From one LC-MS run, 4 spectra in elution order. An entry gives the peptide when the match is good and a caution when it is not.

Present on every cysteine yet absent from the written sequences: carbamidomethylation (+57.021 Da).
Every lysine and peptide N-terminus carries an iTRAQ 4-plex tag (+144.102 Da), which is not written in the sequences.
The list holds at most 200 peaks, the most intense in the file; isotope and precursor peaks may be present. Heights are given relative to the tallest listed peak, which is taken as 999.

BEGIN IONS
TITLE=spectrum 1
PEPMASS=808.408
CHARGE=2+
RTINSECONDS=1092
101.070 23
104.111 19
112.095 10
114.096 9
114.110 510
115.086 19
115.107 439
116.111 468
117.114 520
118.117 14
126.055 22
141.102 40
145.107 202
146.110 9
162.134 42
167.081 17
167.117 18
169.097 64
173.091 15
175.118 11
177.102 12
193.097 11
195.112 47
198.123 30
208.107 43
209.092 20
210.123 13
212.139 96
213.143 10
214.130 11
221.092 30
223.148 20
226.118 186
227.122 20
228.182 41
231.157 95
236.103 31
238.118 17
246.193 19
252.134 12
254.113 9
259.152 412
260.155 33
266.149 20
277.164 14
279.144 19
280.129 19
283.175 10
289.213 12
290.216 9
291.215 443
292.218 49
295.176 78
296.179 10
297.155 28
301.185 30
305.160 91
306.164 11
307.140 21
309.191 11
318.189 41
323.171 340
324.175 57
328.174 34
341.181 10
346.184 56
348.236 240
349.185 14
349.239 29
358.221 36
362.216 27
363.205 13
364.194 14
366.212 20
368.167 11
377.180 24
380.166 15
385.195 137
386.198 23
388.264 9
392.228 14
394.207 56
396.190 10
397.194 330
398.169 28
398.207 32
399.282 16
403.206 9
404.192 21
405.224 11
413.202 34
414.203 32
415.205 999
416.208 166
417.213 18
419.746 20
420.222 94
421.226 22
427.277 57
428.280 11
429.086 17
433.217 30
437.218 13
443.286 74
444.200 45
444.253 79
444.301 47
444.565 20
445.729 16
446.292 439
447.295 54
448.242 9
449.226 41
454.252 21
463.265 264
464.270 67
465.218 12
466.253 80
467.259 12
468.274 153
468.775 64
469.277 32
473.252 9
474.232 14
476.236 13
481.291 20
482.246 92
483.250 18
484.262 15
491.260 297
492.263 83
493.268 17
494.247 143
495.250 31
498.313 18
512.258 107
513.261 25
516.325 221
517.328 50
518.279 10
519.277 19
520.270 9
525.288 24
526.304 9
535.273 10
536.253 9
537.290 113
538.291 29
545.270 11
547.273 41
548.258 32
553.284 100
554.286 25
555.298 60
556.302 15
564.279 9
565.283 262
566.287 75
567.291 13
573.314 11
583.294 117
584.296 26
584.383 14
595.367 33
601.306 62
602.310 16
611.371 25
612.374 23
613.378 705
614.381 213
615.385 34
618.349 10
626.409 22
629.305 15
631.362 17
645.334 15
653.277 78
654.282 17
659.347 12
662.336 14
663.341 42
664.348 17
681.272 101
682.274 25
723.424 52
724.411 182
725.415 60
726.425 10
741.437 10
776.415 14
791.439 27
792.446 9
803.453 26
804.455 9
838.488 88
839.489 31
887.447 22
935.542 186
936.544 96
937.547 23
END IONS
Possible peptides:
  NSS[+79.9663]PAPPQPAPGK | 0.99
Assignments: 101.070 is immonium Q; 114.110 is reporter ion; 115.107 is reporter ion; 116.111 is reporter ion; 117.114 is reporter ion; 118.117 is reporter ion isotope; 141.102 is PA-CO internal; 167.117 is PP-CO internal; 169.097 is PA internal; 195.112 is PP internal; 198.123 is PQ-CO internal; 226.118 is PQ internal; 227.122 is PQ internal isotope; 231.157 is a1; 259.152 is b1; 260.155 is b1 isotope; 266.149 is PAP internal; 291.215 is y1; 292.218 is y1 isotope; 297.155 is QPA internal; 318.189 is a2; 323.171 is PPQ internal; 324.175 is PPQ internal isotope; 328.174 is b2-H2O; 346.184 is b2; 348.236 is y2; 349.239 is y2 isotope; 363.205 is PAPP internal; 394.207 is APPQ internal; 415.205 is b3-H3PO4; 416.208 is b3-H3PO4 isotope; 417.213 is b3-H3PO4 2nd isotope; 419.746 is y7++; 420.222 is PPQP internal; 421.226 is PPQP internal isotope; 427.277 is y3-H2O; 428.280 is y3-H2O isotope; 468.274 is y8++; 468.775 is y8++ isotope; 469.277 is y8++ 2nd isotope; 491.260 is PAPPQ internal; 492.263 is PAPPQ internal isotope; 493.268 is PAPPQ internal 2nd isotope; 498.313 is y4-H2O; 512.258 is b4-H3PO4; 513.261 is b4-H3PO4 isotope; 516.325 is y4; 517.328 is y4 isotope; 583.294 is b5-H3PO4; 584.296 is b5-H3PO4 isotope; 613.378 is y5; 614.381 is y5 isotope; 615.385 is y5 2nd isotope; 653.277 is a5; 654.282 is a5 isotope; 681.272 is b5; 682.274 is b5 isotope; 724.411 is y6-NH3; 725.415 is y6-NH3 isotope; 726.425 is y6-NH3 2nd isotope; 741.437 is y6; 838.488 is y7; 839.489 is y7 isotope; 935.542 is y8; 936.544 is y8 isotope; 937.547 is y8 2nd isotope

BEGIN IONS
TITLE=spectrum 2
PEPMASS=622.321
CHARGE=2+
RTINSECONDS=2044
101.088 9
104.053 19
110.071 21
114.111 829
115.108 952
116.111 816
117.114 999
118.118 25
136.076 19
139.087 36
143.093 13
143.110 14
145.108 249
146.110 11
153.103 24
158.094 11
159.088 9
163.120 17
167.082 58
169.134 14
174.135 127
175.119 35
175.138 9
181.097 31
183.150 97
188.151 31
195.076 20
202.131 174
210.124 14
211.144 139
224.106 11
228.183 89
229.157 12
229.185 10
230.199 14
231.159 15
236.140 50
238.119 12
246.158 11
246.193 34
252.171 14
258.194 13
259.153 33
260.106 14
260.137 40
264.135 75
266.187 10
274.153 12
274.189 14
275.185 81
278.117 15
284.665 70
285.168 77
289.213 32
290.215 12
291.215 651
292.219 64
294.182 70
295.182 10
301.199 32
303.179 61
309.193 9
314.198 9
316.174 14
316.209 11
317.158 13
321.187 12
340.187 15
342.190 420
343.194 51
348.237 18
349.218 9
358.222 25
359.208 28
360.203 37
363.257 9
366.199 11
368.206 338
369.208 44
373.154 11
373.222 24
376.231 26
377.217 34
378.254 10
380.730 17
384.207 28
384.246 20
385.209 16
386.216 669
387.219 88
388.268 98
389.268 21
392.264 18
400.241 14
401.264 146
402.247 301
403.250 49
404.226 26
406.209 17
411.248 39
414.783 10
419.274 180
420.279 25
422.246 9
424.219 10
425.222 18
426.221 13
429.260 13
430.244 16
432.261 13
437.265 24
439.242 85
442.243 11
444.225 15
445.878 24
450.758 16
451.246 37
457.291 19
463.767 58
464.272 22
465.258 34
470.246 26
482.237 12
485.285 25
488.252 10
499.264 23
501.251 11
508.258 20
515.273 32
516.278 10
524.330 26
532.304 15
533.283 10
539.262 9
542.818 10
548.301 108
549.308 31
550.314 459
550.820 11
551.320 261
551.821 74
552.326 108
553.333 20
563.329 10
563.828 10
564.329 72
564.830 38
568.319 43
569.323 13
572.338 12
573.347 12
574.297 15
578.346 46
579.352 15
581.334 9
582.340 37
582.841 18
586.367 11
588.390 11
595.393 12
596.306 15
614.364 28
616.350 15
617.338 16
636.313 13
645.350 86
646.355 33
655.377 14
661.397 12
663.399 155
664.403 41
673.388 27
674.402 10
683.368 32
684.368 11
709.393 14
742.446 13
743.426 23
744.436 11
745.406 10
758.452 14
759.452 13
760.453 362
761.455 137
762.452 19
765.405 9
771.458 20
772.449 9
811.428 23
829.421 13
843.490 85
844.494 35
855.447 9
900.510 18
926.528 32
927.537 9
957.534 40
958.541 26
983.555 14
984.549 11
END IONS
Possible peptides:
  GTT[+79.9663]PLMQK | 0.99
Assignments: 104.053 is immonium M; 114.111 is reporter ion; 115.108 is reporter ion; 116.111 is reporter ion; 117.114 is reporter ion; 118.118 is reporter ion isotope; 145.108 is whole tag; 146.110 is whole tag isotope; 174.135 is a1; 175.138 is a1 isotope; 183.150 is PL-CO internal; 202.131 is b1; 211.144 is PL internal; 260.106 is MQ internal; 274.189 is y1-NH3; 275.185 is a2; 285.168 is b2-H2O; 291.215 is y1; 292.219 is y1 isotope; 303.179 is b2; 380.730 is y5++; 386.216 is b3-H3PO4; 387.219 is b3-H3PO4 isotope; 401.264 is y2-H2O; 402.247 is y2-NH3; 403.250 is y2-NH3 isotope; 419.274 is y2; 420.279 is y2 isotope; 422.246 is y6-H3PO4++; 470.246 is PLMQ internal; 532.304 is y3-H2O; 533.283 is y3-NH3; 550.314 is y3; 551.320 is y3 isotope; 552.326 is y3 2nd isotope; 553.333 is y3 3rd isotope; 663.399 is y4; 664.403 is y4 isotope; 743.426 is y5-NH3; 744.436 is y5-NH3 isotope; 760.453 is y5; 761.455 is y5 isotope; 762.452 is y5 2nd isotope; 843.490 is y6-H3PO4; 844.494 is y6-H3PO4 isotope; 855.447 is b7-H3PO4

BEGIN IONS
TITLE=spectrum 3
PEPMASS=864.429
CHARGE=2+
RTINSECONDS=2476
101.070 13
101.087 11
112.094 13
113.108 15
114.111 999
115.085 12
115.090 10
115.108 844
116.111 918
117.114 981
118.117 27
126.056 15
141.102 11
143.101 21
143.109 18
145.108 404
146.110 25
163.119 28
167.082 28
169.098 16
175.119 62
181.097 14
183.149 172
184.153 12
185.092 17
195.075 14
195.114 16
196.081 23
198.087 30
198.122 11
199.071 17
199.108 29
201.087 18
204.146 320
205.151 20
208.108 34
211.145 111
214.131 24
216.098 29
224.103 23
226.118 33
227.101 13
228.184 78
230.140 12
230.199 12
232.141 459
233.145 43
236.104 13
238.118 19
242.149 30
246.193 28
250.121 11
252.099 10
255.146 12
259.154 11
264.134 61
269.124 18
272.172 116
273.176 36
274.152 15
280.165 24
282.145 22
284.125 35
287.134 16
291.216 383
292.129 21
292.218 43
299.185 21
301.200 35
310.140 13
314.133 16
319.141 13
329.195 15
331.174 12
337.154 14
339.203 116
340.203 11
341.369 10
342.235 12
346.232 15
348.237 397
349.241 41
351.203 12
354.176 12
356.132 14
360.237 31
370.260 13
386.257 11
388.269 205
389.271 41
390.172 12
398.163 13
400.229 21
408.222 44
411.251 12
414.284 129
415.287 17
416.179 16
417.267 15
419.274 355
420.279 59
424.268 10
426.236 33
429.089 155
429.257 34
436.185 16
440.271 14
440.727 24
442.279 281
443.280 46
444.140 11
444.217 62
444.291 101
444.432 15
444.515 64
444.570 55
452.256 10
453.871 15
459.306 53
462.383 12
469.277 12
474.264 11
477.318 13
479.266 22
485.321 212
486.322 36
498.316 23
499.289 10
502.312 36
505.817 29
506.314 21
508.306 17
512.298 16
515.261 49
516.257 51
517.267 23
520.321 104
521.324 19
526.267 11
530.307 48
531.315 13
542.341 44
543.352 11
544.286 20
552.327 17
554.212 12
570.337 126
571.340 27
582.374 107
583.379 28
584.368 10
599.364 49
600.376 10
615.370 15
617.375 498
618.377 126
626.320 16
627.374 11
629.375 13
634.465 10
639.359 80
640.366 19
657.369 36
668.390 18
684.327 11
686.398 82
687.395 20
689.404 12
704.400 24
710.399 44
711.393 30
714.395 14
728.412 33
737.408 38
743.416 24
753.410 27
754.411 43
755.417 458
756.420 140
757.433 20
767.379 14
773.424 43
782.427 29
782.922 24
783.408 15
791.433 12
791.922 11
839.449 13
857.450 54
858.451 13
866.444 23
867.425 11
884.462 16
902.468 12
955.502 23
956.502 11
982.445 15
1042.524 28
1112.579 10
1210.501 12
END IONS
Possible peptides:
  SPLQSAESS[+79.9663]PTAGK | 0.50
  SPLQSAES[+79.9663]SPTAGK | 0.50
Assignments (top candidate): 101.070 is immonium Q; 114.111 is reporter ion; 115.108 is reporter ion; 116.111 is reporter ion; 117.114 is reporter ion; 118.117 is reporter ion isotope; 145.108 is whole tag; 146.110 is whole tag isotope; 181.097 is PT-H2O internal; 183.149 is PL-CO internal; 184.153 is PL-CO internal isotope; 198.087 is QS-H2O internal; 199.108 is PT internal; 201.087 is AE internal; 204.146 is a1; 205.151 is a1 isotope; 211.145 is PL internal; 216.098 is QS internal; 232.141 is b1; 233.145 is b1 isotope; 242.149 is LQ internal; 269.124 is QSA-H2O internal; 287.134 is QSA internal; 291.216 is y1; 292.218 is y1 isotope; 301.200 is a2; 329.195 is b2; 339.203 is PLQ internal; 340.203 is PLQ internal isotope; 348.237 is y2; 349.241 is y2 isotope; 414.284 is a3; 415.287 is a3 isotope; 416.179 is QSAE internal; 419.274 is y3; 420.279 is y3 isotope; 424.268 is b3-H2O; 426.236 is PLQS internal; 442.279 is b3; 443.280 is b3 isotope; 502.312 is y4-H2O; 520.321 is y4; 521.324 is y4 isotope; 542.341 is a4; 552.327 is b4-H2O; 570.337 is b4; 571.340 is b4 isotope; 599.364 is y5-H2O; 617.375 is y5; 618.377 is y5 isotope; 629.375 is a5; 639.359 is b5-H2O; 640.366 is b5-H2O isotope; 657.369 is b5; 686.398 is y6-H3PO4; 687.395 is y6-H3PO4 isotope; 710.399 is b6-H2O; 728.412 is b6; 773.424 is y7-H3PO4; 857.450 is b7; 858.451 is b7 isotope; 902.468 is y8-H3PO4; 982.445 is y8-H2O

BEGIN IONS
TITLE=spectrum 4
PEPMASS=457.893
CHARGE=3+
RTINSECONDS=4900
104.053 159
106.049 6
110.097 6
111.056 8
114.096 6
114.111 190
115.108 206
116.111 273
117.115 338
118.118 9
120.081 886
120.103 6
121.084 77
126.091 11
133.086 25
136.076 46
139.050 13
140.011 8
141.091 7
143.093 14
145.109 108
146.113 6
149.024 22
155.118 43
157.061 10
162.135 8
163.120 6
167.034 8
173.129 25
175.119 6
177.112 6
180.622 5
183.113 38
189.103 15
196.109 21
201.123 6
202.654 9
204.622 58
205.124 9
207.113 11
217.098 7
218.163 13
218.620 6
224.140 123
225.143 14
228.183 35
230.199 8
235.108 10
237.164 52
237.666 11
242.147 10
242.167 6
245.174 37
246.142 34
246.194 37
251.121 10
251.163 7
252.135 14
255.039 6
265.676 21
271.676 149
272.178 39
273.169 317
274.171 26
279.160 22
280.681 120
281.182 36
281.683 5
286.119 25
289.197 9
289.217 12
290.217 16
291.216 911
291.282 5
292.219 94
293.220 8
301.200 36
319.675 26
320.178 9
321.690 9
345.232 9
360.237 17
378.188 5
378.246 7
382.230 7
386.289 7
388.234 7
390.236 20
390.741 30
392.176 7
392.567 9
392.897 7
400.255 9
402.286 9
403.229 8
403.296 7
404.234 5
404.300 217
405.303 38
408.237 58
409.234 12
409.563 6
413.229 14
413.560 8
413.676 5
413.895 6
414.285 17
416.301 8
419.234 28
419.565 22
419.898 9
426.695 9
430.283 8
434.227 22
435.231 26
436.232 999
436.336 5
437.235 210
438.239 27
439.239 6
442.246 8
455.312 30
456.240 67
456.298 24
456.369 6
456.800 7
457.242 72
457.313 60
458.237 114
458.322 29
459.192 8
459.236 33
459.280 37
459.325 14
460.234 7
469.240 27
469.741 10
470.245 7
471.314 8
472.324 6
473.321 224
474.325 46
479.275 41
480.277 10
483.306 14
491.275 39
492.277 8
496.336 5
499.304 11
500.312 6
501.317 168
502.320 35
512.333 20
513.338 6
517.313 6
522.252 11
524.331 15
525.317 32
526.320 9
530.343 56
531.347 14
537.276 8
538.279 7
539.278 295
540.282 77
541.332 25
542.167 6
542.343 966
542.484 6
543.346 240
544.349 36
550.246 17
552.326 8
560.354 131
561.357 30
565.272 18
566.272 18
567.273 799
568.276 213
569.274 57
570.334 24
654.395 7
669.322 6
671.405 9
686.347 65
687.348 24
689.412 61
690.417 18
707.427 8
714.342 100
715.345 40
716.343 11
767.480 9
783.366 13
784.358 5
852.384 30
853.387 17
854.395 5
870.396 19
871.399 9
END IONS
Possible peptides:
  QYMFSS[+79.9663]LK | 0.95
Assignments: 104.053 is immonium M; 114.111 is reporter ion; 115.108 is reporter ion; 116.111 is reporter ion; 117.115 is reporter ion; 118.118 is reporter ion isotope; 120.081 is immonium F; 121.084 is immonium F isotope; 136.076 is immonium Y; 145.109 is whole tag; 146.113 is whole tag isotope; 202.654 is y2++; 207.113 is FS-CO internal; 217.098 is FS-H2O internal; 235.108 is FS internal; 237.164 is y3-H3PO4++; 237.666 is y3-H3PO4++ isotope; 245.174 is a1; 255.039 is SS[+79.9663] internal; 273.169 is b1; 274.171 is b1 isotope; 280.681 is y4-H3PO4++; 281.182 is y4-H3PO4++ isotope; 281.683 is y4-H3PO4++ 2nd isotope; 291.216 is y1; 292.219 is y1 isotope; 293.220 is y1 2nd isotope; 386.289 is y2-H2O; 404.300 is y2; 405.303 is y2 isotope; 408.237 is a2; 436.232 is b2; 437.235 is b2 isotope; 438.239 is b2 2nd isotope; 439.239 is b2 3rd isotope; 473.321 is y3-H3PO4; 474.325 is y3-H3PO4 isotope; 539.278 is a3; 540.282 is a3 isotope; 560.354 is y4-H3PO4; 561.357 is y4-H3PO4 isotope; 567.273 is b3; 568.276 is b3 isotope; 686.347 is a4; 687.348 is a4 isotope; 707.427 is y5-H3PO4; 714.342 is b4; 715.345 is b4 isotope; 716.343 is b4 2nd isotope; 783.366 is b5-H2O; 870.396 is b6-H3PO4; 871.399 is b6-H3PO4 isotope

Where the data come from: organism=Homo sapiens. Experimental condition: strain: HCT116; material: cells; extract: IMAC phosphopeptide enrichment; itraq mix: metastatic clone (116, 117) and non-metastatic parent clone (114, 115). Proteolysis was carried out with trypsin. Instrument for these spectra: LTQ Orbitrap Velos.